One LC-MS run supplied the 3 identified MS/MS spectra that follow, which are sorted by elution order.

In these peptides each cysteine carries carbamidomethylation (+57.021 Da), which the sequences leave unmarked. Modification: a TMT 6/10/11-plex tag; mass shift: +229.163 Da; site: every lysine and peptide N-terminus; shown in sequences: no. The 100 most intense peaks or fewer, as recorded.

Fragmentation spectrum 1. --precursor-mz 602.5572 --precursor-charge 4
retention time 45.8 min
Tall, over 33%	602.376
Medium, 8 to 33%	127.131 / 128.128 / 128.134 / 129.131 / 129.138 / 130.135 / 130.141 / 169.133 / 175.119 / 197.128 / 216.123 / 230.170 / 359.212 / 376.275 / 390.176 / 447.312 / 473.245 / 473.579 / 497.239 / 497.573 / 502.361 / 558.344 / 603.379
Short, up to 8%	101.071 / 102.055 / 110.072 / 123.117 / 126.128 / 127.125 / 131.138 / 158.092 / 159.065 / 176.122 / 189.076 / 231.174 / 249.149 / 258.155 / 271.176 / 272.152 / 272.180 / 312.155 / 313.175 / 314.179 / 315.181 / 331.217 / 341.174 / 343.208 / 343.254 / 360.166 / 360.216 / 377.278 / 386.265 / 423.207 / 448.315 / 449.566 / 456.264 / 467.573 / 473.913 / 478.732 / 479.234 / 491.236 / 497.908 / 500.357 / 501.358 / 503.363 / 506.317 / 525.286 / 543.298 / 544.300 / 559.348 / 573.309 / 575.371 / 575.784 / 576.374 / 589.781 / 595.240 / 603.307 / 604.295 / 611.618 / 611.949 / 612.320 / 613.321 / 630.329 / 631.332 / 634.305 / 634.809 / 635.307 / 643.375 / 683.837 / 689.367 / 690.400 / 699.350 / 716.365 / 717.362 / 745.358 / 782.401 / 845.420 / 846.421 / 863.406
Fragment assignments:
- y1 +K, 376.275
- y2 +A, 447.312
- y3 +Q, 575.371
- y4 +D, 690.400
- y6(2+) +VE[Cation:Ca], 478.732
- y9(2+) +PVD, 634.305
- y10(2+) +V, 683.837
- b1 +E, 359.212
- b2 +P, 456.264
- b3 +S, 543.298
- b4 +S, 630.329
- b5 +S, 717.362
- b6 +Q, 845.420
- y3-NH3, 558.344
- b3-H2O, 525.286
- b4-H2O, 612.320
- b5-H2O, 699.350
- a1, 331.217
- a5, 689.367
- internal-PVD, 312.155
- Q immonium, 101.071
- E immonium, 102.055
- cleaved tag, 230.170
- reporter ion, 126.128
- reporter ion, 127.125
- reporter ion, 127.131
- reporter ion, 128.128
- reporter ion, 128.134
- reporter ion, 129.131
- reporter ion, 129.138
- reporter ion, 130.135
- reporter ion, 130.141
- reporter ion, 131.138
- cleaved tag 13C, 231.174
- b1 13C, 360.216
- y1 13C, 377.278
- y2 13C, 448.315
- y6(2+) 13C, 479.234
- b3 13C, 544.300
- y3-NH3 13C, 559.348
- y3 13C, 576.374
- b4-H2O 13C, 613.321
- b4 13C, 631.332
- y9(2+) 13C, 634.809
- y9(2+) 13C2, 635.307
- b6 13C, 846.421
ID: EPSSSQPVVPVDVEDQAK, carrying a calcium ion in place of two protons (+37.947 Da) at an undetermined site
Reliability: highly likely
Also possible: none in contention

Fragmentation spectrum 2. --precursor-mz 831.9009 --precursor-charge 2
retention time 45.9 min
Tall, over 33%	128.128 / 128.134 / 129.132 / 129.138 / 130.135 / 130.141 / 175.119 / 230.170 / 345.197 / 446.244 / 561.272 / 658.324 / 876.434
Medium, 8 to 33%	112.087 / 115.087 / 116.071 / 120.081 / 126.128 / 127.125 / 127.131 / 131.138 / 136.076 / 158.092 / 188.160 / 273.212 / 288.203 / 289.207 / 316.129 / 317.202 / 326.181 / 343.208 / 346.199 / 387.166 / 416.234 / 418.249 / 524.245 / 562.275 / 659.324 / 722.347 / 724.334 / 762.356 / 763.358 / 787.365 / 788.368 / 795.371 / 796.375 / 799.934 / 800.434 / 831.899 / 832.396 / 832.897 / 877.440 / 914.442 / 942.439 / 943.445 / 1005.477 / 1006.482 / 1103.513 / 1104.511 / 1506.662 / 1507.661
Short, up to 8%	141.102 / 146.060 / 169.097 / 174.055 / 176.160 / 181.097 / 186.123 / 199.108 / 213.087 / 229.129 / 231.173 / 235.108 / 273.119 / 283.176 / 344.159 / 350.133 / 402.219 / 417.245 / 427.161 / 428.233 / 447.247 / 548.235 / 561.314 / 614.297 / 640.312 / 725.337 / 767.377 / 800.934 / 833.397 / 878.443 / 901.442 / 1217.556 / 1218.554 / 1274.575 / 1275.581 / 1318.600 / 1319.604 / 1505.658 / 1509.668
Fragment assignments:
- y1 +R, 175.119
- y3 +PA, 343.208
- y5 +AF, 561.314
- y7 +PW[Dioxidation], 876.434
- y8 +E, 1005.477
- y10 +PD, 1217.556
- y11 +T, 1318.600
- b1 +D, 345.197
- b2 +T, 446.244
- b4 +PD, 658.324
- b5 +E, 787.365
- y1-NH3, 158.092
- y2-NH3, 229.129
- y3-NH3, 326.181
- y6-NH3, 762.356
- b2-H2O, 428.233
- b4-H2O, 640.312
- a1, 317.202
- a2, 418.249
- parent(2+), 831.899
- internal-PA-CO, 141.102
- internal-PA, 169.097
- internal-TP-H2O, 181.097
- internal-TP, 199.108
- internal-PD, 213.087
- internal-PW[Dioxidation], 316.129
- internal-PW[Dioxidation]A, 387.166
- R-NH3 immonium, 112.087
- F immonium, 120.081
- cleaved tag, 230.170
- reporter ion, 126.128
- reporter ion, 127.125
- reporter ion, 127.131
- reporter ion, 128.128
- reporter ion, 128.134
- reporter ion, 129.132
- reporter ion, 129.138
- reporter ion, 130.135
- reporter ion, 130.141
- reporter ion, 131.138
- cleaved tag 13C, 231.173
- b1 13C, 346.199
- b2 13C, 447.247
- b4 13C, 659.324
- y6-NH3 13C, 763.358
- b5 13C, 788.368
- y7 13C, 877.440
- y7 13C2, 878.443
- y8 13C, 1006.482
- y10 13C, 1218.554
- y11 13C, 1319.604
ID: DTPDEPW[Dioxidation]AFPAR
Reliability: highly likely
Also possible: none in contention

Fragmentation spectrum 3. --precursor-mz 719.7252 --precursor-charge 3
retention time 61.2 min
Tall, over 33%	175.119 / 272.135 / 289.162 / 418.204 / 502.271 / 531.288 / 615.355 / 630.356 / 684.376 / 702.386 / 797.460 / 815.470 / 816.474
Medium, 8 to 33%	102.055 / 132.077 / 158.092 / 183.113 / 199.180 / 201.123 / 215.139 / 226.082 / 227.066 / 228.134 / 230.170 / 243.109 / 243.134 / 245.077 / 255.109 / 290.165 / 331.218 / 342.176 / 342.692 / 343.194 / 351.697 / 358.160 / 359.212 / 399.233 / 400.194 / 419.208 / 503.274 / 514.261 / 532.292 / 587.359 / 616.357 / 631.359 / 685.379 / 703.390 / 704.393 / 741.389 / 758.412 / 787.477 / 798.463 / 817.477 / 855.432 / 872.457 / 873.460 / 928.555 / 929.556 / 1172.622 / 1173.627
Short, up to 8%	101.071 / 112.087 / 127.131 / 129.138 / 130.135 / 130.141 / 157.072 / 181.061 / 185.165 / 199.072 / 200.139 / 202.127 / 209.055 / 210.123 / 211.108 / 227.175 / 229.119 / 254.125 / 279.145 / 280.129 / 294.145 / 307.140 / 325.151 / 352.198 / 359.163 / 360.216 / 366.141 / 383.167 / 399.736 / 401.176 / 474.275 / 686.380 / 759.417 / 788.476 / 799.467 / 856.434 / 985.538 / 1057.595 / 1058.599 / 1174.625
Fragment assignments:
- y1 +R, 175.119
- y2 +N, 289.162
- y3 +E, 418.204
- y4 +I, 531.288
- y5 +V, 630.356
- y6 +Q, 758.412
- y7 +N, 872.457
- y8 +L, 985.538
- b1 +E, 359.212
- b2 +E[Methyl], 502.271
- b3 +I, 615.355
- b4 +S, 702.386
- b5 +L, 815.470
- b6 +L, 928.555
- b7 +E, 1057.595
- b8 +D, 1172.622
- y1-NH3, 158.092
- y2-NH3, 272.135
- y3-H2O, 400.194
- y3-NH3, 401.176
- y4-NH3, 514.261
- y6-NH3, 741.389
- y7-NH3, 855.432
- b4-H2O, 684.376
- b5-H2O, 797.460
- a1, 331.218
- a2, 474.275
- a3, 587.359
- a5, 787.477
- internal-IS-H2O, 183.113
- internal-LL-CO, 199.180
- internal-LN-CO, 200.139
- internal-IS, 201.123
- internal-LE-CO, 215.139
- internal-ED-H2O, 227.066
- internal-LL, 227.175
- internal-LN, 228.134
- internal-DL, 229.119
- internal-NQ, 243.109
- internal-LE, 243.134
- internal-ED, 245.077
- internal-NQV, 342.176
- internal-LED, 358.160
- Q immonium, 101.071
- E immonium, 102.055
- R-NH3 immonium, 112.087
- cleaved tag, 230.170
- reporter ion, 127.131
- reporter ion, 129.138
- reporter ion, 130.135
- reporter ion, 130.141
- internal-IS 13C, 202.127
- y2 13C, 290.165
- internal-LED 13C, 359.163
- b1 13C, 360.216
- y3 13C, 419.208
- b2 13C, 503.274
- y4 13C, 532.292
- b3 13C, 616.357
- y5 13C, 631.359
- b4-H2O 13C, 685.379
- b4-H2O 13C2, 686.380
- b4 13C, 703.390
- b4 13C2, 704.393
- y6 13C, 759.417
- a5 13C, 788.476
- b5-H2O 13C, 798.463
- b5-H2O 13C2, 799.467
- b5 13C, 816.474
- b5 13C2, 817.477
- y7-NH3 13C, 856.434
- y7 13C, 873.460
- b6 13C, 929.556
- b7 13C, 1058.599
- b8 13C, 1173.627
- b8 13C2, 1174.625
ID: EE[Methyl]ISLLEDLNQVIENR
Reliability: highly likely
Also possible: none in contention

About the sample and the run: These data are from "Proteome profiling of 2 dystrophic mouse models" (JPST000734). Organism of origin: Mus musculus. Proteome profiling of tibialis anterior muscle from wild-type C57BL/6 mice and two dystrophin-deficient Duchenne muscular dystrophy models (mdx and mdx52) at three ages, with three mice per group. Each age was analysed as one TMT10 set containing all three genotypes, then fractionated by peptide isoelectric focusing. Conditions of this sample: strain: C57BL/6 background; material: tibialis anterior muscle; health: mixed: healthy and Duchenne muscular dystrophy models; time: 16 weeks of age; multiplexed genotypes: wild type, mdx, mdx52 (3 mice each); fraction: IEF fraction 13. Peptides were generated by digestion with trypsin. Data were collected with HCD fragmentation on Q Exactive.